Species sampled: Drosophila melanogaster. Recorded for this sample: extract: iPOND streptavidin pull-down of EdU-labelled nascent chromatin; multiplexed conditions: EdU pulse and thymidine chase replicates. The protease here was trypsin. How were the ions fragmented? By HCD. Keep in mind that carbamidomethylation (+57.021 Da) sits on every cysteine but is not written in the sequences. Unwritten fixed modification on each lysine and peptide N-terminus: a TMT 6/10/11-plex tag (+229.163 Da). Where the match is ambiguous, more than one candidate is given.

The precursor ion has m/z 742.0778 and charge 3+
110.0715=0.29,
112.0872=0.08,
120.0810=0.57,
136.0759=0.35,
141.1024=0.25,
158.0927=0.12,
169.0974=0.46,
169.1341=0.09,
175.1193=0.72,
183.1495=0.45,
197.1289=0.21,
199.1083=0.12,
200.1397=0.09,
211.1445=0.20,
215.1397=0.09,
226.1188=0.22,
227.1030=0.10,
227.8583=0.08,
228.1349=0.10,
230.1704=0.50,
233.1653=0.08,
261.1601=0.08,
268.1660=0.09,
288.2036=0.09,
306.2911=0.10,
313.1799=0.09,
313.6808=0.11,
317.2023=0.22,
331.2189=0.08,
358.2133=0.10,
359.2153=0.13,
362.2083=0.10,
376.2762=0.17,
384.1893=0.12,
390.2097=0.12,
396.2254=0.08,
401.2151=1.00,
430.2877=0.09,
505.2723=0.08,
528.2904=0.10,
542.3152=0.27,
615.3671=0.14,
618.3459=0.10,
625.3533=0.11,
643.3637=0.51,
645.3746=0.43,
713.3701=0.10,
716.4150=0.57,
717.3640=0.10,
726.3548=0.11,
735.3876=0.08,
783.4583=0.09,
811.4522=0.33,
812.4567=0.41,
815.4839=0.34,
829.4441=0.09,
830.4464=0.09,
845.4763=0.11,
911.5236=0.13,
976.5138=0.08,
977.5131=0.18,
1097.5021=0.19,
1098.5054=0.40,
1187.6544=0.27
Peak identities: 401.2151 [y3]; 175.1193 [y1]; 120.0810 [immonium F]; 643.3637 [b4]; 230.1704 [tag ion]; 811.4522 [b6]; 542.3152 [b3]; 317.2023 [b1]; 615.3671 [a4]; 158.0927 [y1-NH3]; 384.1893 [y3-NH3]; 625.3533 [b4-H2O]; 362.2083 [FIT internal]; 358.2133 [PIF internal]; 830.4464 [y7 13C]; 268.1660 [PAV internal]; 783.4583 [a6]; 829.4441 [y7]; 396.2254 [PAVQ internal]; 976.5138 [y8]; 112.0872 [immonium R-NH3]
Ranking:
#1 SPQTPAVQPIFITVDPER, 90%
Error: +0.6 ppm; Bonds covered: 8 of 17; From protein: AT19154p (Scox, Q9VMX4); Protein positions: 134-151; Precursor neutral mass: 2223.212 Da